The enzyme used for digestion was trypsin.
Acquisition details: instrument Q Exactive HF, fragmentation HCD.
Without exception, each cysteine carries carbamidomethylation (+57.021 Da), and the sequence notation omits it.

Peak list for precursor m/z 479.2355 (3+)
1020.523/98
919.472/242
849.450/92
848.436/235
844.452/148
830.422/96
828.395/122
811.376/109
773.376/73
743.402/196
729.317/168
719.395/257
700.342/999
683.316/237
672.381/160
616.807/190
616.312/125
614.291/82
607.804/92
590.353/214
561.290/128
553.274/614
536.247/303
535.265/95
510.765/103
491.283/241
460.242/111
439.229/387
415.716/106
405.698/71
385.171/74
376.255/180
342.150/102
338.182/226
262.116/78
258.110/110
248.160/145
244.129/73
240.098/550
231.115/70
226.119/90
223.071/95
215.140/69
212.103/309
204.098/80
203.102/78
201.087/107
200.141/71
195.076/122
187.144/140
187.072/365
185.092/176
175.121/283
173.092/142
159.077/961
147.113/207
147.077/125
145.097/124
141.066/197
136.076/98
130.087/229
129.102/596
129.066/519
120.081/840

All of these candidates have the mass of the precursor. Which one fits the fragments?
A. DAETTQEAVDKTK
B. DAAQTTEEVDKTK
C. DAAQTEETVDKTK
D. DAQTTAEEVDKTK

D fits best.

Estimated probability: 99%
Explained peaks:
mz,ion
129.102,y1-H2O+
130.087,y1-NH3+
147.113,y1+
159.077,a2+
187.072,b2+
248.160,y2+
376.255,y3+
415.716,y7-H2O++
460.242,y8++
491.283,y4+
510.765,y9++
561.290,y10++
590.353,y5+
616.312,y11-H2O++
616.807,y11-NH3++
719.395,y6+
830.422,y7-H2O+
848.436,y7+
919.472,y8+
1020.523,y9+